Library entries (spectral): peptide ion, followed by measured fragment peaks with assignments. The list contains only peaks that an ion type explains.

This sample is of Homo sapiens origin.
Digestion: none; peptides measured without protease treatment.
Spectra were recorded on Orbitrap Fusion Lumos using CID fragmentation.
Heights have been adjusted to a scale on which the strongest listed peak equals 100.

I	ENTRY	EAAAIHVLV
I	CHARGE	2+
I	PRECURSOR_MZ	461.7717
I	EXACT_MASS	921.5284
231.17 [5] "y2"
254.11 [4] "b3-18"
297.15 [5] "b6^2+"
325.15 [21] "b4-18"
361.73 [6] "y7^2+"
394.23 [29] "b8-18^2+"
403.23 [11] "b8^2+"
438.23 [27] "b5-18"
467.30 [32] "y4"
580.38 [32] "y5"
651.42 [6] "y6"
674.36 [32] "b7-18"
722.46 [7] "y7"
787.45 [100] "b8-18"
805.46 [10] "b8"
$$$$
Confidence in the match: firm

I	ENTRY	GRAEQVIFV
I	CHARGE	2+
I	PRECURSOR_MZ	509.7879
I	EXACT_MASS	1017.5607
261.16 [1] "int(IF)"
265.15 [58] "y2"
377.71 [6] "b7^2+"
378.24 [6] "y3"
414.21 [2] "b4"
442.24 [5] "b8-18^2+"
442.74 [7] "b8-17^2+"
451.25 [99] "b8^2+"
477.31 [1] "y4"
542.27 [3] "b5"
641.34 [12] "b6"
754.42 [100] "b7"
901.49 [11] "b8"
$$$$
Confidence in the match: firm

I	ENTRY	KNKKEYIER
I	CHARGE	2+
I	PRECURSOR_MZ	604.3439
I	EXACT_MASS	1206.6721
226.12 [12] "b2-17"
243.14 [7] "b2"
499.33 [6] "b4"
531.78 [19] "y8-17^2+"
540.29 [100] "y8^2+"
580.31 [11] "y4"
709.35 [53] "y5"
837.44 [70] "y6"
965.53 [36] "y7"
1016.54 [10] "b8-17"
1033.57 [6] "b8"
$$$$
Confidence in the match: firm

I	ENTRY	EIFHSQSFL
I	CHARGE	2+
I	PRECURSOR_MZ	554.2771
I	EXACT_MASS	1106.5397
215.14 [9] "a2"
243.13 [3] "b2"
279.17 [33] "y2"
366.20 [16] "y3"
406.19 [6] "b7-18^2+"
415.20 [4] "b7^2+"
424.21 [4] "y7-18^2+"
479.72 [96] "b8-18^2+"
488.73 [69] "b8^2+"
500.22 [3] "int(FHSQ)"
527.26 [10] "b4"
718.35 [3] "y6"
724.34 [44] "b6-18"
742.35 [28] "b6"
811.37 [61] "b7-18"
829.38 [33] "b7"
847.41 [3] "y7-18"
865.42 [18] "y7"
958.44 [100] "b8-18"
976.45 [44] "b8"
$$$$
Confidence in the match: firm

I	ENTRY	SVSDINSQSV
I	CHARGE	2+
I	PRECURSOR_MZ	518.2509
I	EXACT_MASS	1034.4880
159.11 [4] "a2"
205.12 [6] "y2"
371.16 [5] "b4-18"
402.20 [6] "y4-18"
420.21 [54] "y4"
443.23 [8] "int(INSQ)"
484.24 [55] "b5-18"
502.25 [49] "b5"
534.25 [100] "y5"
598.28 [5] "b6-18"
616.29 [62] "b6"
831.38 [24] "b8"
832.37 [4] "y8-17"
849.39 [6] "y8"
918.42 [9] "b9"
$$$$
Confidence in the match: good